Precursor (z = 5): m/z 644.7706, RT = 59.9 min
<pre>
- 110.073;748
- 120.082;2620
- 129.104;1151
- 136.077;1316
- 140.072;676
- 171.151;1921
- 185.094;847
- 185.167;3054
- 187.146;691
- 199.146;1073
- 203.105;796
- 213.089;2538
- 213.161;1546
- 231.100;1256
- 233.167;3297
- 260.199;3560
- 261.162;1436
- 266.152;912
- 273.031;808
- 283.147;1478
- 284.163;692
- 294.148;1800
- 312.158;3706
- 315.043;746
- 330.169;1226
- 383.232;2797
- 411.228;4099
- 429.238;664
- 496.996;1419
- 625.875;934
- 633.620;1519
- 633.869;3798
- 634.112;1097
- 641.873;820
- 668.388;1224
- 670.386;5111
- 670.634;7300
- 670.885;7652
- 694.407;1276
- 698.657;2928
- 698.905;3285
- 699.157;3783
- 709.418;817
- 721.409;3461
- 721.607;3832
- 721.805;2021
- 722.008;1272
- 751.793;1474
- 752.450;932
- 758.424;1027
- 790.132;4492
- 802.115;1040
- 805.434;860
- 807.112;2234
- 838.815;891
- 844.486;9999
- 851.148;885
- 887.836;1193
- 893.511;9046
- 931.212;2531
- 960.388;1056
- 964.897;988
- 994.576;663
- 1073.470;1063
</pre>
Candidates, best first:
- ETVVIFYDVVRVVEALHQKNIVHRDLK - 90%
Elemental formula: C147H239N41O40
Share of listed intensity explained: 39%
Bond coverage: 12 of 26
Protein match: Serine/threonine-protein kinase 40 (STK40, Q8N2I9)
Species: Homo sapiens
Observed mass: 3218.817 Da
Assignments:
844.49: y21 3+
893.51: y22 3+
790.13: y20 3+
411.23: b4-H2O
312.16: b3-H2O
260.20: y2
120.08: imm. F
213.09: b2-H2O
931.21: y23 3+
751.79: y19 3+
136.08: imm. Y
694.41: y11 2+
231.10: b2
330.17: b3
668.39: y5
129.10: y1-H2O
625.88: y10 2+
203.11: a2
110.07: imm. H
429.24: b4
994.58: y8

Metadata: Taxon: Homo sapiens. The peptides come from proteins digested with trypsin. MS2 fragmentation method: HCD.